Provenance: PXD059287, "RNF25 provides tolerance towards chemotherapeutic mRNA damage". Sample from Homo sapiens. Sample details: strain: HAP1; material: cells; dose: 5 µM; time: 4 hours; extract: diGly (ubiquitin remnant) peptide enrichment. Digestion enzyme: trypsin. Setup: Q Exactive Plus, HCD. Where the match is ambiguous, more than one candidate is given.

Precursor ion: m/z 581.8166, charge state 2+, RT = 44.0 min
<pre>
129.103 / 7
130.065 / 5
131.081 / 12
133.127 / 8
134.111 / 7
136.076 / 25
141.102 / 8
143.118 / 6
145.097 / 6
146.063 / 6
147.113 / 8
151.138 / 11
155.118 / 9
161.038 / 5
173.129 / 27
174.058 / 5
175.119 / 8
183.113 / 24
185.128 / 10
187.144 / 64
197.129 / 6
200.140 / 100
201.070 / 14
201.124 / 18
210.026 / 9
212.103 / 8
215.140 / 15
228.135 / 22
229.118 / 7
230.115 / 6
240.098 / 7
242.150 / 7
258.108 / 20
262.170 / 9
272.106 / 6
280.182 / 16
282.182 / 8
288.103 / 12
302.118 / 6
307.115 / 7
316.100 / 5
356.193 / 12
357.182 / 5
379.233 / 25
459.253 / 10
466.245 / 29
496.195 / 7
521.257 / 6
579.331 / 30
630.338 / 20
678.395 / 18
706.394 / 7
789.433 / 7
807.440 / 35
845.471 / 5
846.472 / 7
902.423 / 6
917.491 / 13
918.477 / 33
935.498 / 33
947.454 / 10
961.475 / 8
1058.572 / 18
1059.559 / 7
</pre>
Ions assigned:
m/z 151.138: y1 +K(+4)
m/z 280.182: y2 +E
m/z 466.245: y4 +GE
m/z 579.331: y5 +L
m/z 678.395: y6 +V
m/z 807.440: y7 +E
m/z 935.498: y8 +Q
m/z 228.135: b2 +NL
m/z 356.193: b3 +Q
m/z 133.127: y1-H2O
m/z 134.111: y1-NH3
m/z 262.170: y2-H2O
m/z 789.433: y7-H2O
m/z 917.491: y8-H2O
m/z 918.477: y8-NH3
m/z 459.253: y8-H2O^2+
m/z 200.140: a2
m/z 201.124: int. EV-CO
m/z 229.118: int. EV
m/z 230.115: int. QE-CO
m/z 240.098: int. QE-H2O
m/z 242.150: int. LQ
m/z 258.108: int. QE
Match: NLQEVLGEEK(+4) (prob. 99%)
Formula: C49H79[2H]4N13O19
Theoretical neutral mass: 1161.6179 Da
Mass error: +0.6 ppm
Protein: Tyrosine--tRNA ligase, cytoplasmic (YARS1, P54577)
Position in protein: 17-26
Neutral mass: 1161.619 Da